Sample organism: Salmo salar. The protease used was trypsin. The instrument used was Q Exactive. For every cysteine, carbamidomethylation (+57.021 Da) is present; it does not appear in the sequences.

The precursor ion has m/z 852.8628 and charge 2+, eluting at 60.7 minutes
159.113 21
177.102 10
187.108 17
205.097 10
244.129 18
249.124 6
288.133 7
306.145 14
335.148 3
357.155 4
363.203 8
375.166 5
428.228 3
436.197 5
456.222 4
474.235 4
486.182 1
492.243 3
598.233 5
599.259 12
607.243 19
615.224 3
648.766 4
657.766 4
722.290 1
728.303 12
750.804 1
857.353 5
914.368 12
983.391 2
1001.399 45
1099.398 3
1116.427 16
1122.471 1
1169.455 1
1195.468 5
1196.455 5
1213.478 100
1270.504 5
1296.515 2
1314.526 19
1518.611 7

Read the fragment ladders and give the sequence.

A neutral mass of 1703.711 Da follows from the precursor at m/z 852.8628 with charge 2+.

From the C-terminus, the y series, with water plus one proton (19.018) as its origin:
y2 335.148: +316.130 = maybe C(+57.02) + R; order not shown
y3 436.197: +101.049 = T
y4 599.259: +163.062 = Y
y5 728.303: +129.044 = E
y6 857.353: +129.050 = E
y7 914.368: +57.015 = G
y8 1001.399: +87.031 = S
y9 1116.427: +115.028 = D
y10 1213.478: +97.051 = P
y11 1314.526: +101.048 = T
y13 1518.611: +204.085 = maybe F + G; order not shown
Remaining mass between the last y ion and MH+: 186.11 = maybe S + V; order not shown

b ions, from the N-terminus, starting at a proton (1.007):
b2 187.108: +186.101 = maybe S + V; order not shown
b3 244.129: +57.021 = G
b5 492.243: +248.114 = maybe F + T; order not shown

From b 244.129, y 1314.526 and the neutral mass: 147.07 = F

These singly charged ions give only part of the sequence: [186.101]GFTPDSGEEYT[316.130].

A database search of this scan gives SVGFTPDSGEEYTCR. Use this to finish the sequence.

- SV: calculated 186.100, observed 186.101
- C[Carbamidomethyl]R: calculated 316.132, observed 316.130
Its calculated mass is 1703.710 Da, and the precursor gives 1703.711.

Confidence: almost certain, 99%
Labelled peaks:
| m/z | ion |
|---|---|
| 159.113 | a2 |
| 177.102 | int GF-CO |
| 187.108 | b2 |
| 205.097 | int GF |
| 244.129 | b3 |
| 249.124 | int FT |
| 288.133 | int GFT-H2O |
| 306.145 | int GFT |
| 335.148 | y2 |
| 436.197 | y3 |
| 474.235 | b5-H2O |
| 486.182 | int PDSGE |
| 492.243 | b5 |
| 598.233 | y10-H2O++ |
| 599.259 | y4 |
| 607.243 | y10++ |
| 615.224 | int PDSGEE |
| 648.766 | y11-H2O++ |
| 657.766 | y11++ |
| 722.290 | y12-H2O++ |
| 728.303 | y5 |
| 750.804 | y13-H2O++ |
| 857.353 | y6 |
| 914.368 | y7 |
| 983.391 | y8-H2O |
| 1001.399 | y8 |
| 1099.398 | y9-NH3 |
| 1116.427 | y9 |
| 1195.468 | y10-H2O |
| 1196.455 | y10-NH3 |
| 1213.478 | y10 |
| 1296.515 | y11-H2O |
| 1314.526 | y11 |
| 1518.611 | y13 |